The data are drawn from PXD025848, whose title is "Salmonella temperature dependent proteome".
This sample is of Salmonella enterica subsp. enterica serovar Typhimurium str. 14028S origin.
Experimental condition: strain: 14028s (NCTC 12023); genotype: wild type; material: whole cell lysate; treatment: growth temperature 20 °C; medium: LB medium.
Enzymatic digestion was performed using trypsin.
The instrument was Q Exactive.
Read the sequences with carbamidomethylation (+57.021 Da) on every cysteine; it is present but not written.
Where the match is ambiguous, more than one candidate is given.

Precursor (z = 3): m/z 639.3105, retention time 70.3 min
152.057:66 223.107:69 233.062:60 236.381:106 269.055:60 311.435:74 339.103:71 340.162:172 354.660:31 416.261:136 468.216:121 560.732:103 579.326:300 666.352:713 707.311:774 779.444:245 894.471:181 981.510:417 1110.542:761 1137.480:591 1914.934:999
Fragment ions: b4-18 at 340.162, y4 at 416.261, b9^2 at 468.216, b11-17^2 at 560.732, y5 at 579.326, y6 at 666.352, b7 at 707.311, y7 at 779.444, y8 at 894.471, y9 at 981.510, y10 at 1110.542, b11 at 1137.480
Best candidate: N[+0.9840]GGKPDHVESDISYAVAR [0.75]
Measured neutral mass: 1914.910 Da